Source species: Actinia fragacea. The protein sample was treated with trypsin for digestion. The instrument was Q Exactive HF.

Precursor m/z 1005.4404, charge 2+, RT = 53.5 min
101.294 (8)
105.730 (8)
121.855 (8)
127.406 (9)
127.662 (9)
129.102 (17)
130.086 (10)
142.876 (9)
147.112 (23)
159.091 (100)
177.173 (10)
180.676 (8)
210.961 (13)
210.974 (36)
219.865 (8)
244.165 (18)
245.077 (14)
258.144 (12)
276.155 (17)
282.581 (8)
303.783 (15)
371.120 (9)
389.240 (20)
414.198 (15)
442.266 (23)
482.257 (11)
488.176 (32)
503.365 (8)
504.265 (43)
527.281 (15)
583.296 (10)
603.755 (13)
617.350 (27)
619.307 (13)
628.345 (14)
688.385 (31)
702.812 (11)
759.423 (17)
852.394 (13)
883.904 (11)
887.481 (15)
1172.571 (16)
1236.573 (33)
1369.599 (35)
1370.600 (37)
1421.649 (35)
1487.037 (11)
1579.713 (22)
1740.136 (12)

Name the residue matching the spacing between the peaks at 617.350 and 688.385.
Observed 71.035, residue mass 71.037, matched to alanine (A).

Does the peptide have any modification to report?
The answer is yes: oxidation on M10.

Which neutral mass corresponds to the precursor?
Subtract 1.00728 from the m/z and multiply the result by 2: 2008.866 Da.

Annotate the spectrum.
y(1) (147.112); y(2) (276.155); y(3) (389.240); y(4) (504.265); y(5) (617.350); y(6) (688.385); y(7) (759.423); y(8) (887.481); y(11) (1236.573); y(13) (1421.649); y(15) (1579.713); b(2) (245.077); b(4) (488.176); y(1)-18 (129.102); y(1)-17 (130.086); y(2)-18 (258.144); y(11)-64 (1172.571); y(13)-17^2 (702.812); imm W (159.091)

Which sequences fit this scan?
- DEWGTGQDSM(ox)QAALDLEK [99%]

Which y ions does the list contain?
y1, y2, y3, y4, y5, y6, y7, y8, y11, y13 and y15.

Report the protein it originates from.
Ferritin (LOC116295310, A0A6P8I236, Actinia tenebrosa), residues 87 to 104.

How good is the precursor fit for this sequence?
The error is -1.1 ppm relative to the theoretical m/z of 1005.4415.